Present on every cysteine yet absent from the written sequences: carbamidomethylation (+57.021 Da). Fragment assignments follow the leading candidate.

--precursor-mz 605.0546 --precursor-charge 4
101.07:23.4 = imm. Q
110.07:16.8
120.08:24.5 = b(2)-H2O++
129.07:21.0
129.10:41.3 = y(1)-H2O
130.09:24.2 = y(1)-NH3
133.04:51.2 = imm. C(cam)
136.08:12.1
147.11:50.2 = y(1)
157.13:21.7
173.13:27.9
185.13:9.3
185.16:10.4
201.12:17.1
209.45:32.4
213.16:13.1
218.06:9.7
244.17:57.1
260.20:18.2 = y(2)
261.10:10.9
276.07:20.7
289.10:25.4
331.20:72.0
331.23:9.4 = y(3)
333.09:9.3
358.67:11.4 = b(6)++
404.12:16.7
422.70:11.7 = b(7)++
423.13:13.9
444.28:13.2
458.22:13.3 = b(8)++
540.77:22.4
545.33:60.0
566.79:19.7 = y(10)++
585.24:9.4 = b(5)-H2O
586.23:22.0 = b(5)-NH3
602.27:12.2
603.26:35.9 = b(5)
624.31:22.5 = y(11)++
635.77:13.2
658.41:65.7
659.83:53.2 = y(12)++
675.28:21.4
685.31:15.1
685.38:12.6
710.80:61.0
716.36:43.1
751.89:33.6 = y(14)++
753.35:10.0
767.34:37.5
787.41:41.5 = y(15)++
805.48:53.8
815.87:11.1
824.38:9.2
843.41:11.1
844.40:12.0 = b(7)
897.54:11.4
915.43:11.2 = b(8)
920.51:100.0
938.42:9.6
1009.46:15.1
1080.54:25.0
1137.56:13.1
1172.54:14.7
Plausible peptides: {"KQCAN[+0.9840]LQAAIADAEQRGEMALK": "weak", "KQ[+0.9840]CANLQAAIADAEQRGEMALK": "weak"}
Same sequence; the site is what is uncertain.
Precursor neutral mass: 2416.189 Da

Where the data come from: Organism: Homo sapiens. Sample details: material: stimulated saliva; extract: LysC and trypsin digest; method: nano-LC C18 reversed phase, Q Exactive HF, top12 DDA HCD. The digestion used trypsin. Method used for fragmentation: HCD.